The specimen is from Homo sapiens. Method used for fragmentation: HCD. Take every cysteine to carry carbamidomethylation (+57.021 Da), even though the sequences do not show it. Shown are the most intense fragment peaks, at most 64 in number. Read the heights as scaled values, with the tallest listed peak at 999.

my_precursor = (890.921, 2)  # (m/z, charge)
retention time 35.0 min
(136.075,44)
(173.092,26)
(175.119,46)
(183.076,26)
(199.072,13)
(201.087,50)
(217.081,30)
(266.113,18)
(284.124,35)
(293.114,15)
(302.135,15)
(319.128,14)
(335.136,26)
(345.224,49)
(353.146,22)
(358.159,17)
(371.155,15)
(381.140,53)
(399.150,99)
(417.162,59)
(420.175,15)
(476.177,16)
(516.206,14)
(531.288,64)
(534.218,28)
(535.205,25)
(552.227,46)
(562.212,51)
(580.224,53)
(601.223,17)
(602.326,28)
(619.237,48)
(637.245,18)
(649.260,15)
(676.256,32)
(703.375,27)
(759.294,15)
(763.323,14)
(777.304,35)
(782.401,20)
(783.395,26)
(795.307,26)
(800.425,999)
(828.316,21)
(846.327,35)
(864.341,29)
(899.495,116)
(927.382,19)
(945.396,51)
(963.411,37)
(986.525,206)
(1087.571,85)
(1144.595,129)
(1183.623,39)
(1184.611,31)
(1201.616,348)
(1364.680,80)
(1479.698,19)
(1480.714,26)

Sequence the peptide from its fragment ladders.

The 2+ precursor at m/z 890.921 corresponds to a neutral mass of 1779.827 Da.

y fragments, read from the C-terminus, starting with one water and one proton (19.018):
y1 175.119: +156.101 = R
y3 345.224: +170.105 = possibly A + V, or G + L/I (order not shown)
y 531.288: +186.064 = possibly W, or A + D, or E + G (order not shown)
y 602.326: +71.038 = A
y 703.375: +101.049 = T
y 800.425: +97.050 = P
y 899.495: +99.070 = V
y 986.525: +87.030 = S
y 1087.571: +101.046 = T
y 1144.595: +57.024 = G
y 1201.616: +57.021 = G
y 1364.680: +163.064 = Y
y 1479.698: +115.018 = D
Whole peptide (MH+) minus the last y ion: 301.14 = an unresolved gap

The b ions, taken from the N-terminus, build up from a proton (1.007):
b2 201.087: +200.080 = possibly A + E (order not shown)
b3 302.135: +101.048 = T
b4 417.162: +115.027 = D
b5 580.224: +163.062 = Y
b6 637.245: +57.021 = G
b8 795.307: +158.062 = possibly A + S, or G + T (order not shown)

Putting the steps together: {200.080}TDYGGTSVPTA{186.064}{170.105}R. This is not a full sequence.

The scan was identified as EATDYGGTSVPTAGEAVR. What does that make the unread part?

Gap 200.080 -> EA (200.080)
Gap 186.064 -> GE (186.064)
Gap 170.105 -> AV (170.106)
Its calculated mass is 1779.828 Da, and the precursor gives 1779.827.

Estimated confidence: near certain
Assigned peaks:
800.425 y8
1201.616 y13
986.525 y10
1144.595 y12
899.495 y9
399.150 b4-H2O
1087.571 y11
1364.680 y14
531.288 y5
417.162 b4
580.224 b5
562.212 b5-H2O
201.087 b2
345.224 y3
619.237 b6-H2O
175.119 y1
552.227 a5
136.075 immonium Y
963.411 b10-H2O
777.304 b8-H2O
284.124 b3-H2O
676.256 b7-H2O
217.081 int. TD
864.341 b9-H2O
602.326 y6
703.375 y7
1480.714 y15 M+1
783.395 y8-NH3
183.076 b2-H2O
795.307 b8
173.092 a2
1479.698 y15
637.245 b6
302.135 b3
199.072 int. TD-H2O